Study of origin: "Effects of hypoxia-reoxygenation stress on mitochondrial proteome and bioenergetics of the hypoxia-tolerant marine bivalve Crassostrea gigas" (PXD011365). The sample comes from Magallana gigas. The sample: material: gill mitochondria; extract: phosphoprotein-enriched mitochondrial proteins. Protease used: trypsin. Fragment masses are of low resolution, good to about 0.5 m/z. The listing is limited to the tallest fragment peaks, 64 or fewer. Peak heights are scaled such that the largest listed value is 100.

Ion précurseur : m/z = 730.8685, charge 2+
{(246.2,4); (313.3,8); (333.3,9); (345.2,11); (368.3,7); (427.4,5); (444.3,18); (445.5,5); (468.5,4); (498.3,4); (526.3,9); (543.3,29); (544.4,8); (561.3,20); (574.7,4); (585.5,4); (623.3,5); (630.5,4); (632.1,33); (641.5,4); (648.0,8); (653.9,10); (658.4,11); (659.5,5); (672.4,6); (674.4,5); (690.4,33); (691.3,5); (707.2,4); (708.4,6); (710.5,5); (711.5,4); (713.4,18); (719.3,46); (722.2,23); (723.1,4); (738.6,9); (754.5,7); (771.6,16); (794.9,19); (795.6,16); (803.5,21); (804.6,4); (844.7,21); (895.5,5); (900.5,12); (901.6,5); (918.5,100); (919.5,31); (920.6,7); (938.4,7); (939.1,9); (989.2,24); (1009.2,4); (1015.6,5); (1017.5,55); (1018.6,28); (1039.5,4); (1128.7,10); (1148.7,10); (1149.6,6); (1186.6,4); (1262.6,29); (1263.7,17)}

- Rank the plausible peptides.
    VVNMVDIEDLGEK, confident, 99%

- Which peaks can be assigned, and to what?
  b(3) = 313.3, y(3) = 333.3, b(4)-NH3 = 427.4, b(4) = 444.3, b(4)+i = 445.5, b(5)-NH3 = 526.3, b(5) = 543.3, b(5)+i = 544.4, y(5) = 561.3, y(11)²⁺ = 632.1, b(6) = 658.4, b(6)+i = 659.5, y(6) = 690.4, y(6)+i = 691.3, precursor-H2O²⁺ = 722.2, b(7)-NH3 = 754.5, b(7) = 771.6, y(7) = 803.5, y(7)+i = 804.6, b(8) = 900.5, y(8) = 918.5, y(8)+i = 919.5, b(9) = 1015.6, y(9) = 1017.5, y(9)+i = 1018.6, b(10) = 1128.7, y(10) = 1148.7, y(10)+i = 1149.6, y(11) = 1262.6, y(11)+i = 1263.7

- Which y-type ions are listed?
  y3, y5, y6, y7, y8, y9, y10 and y11.

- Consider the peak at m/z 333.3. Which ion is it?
  m/z 333.3 is due to y(3), that is, the last 3 residues (GEK), charge 1+.

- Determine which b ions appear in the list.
  b3, b4, b5, b6, b7, b8, b9 and b10.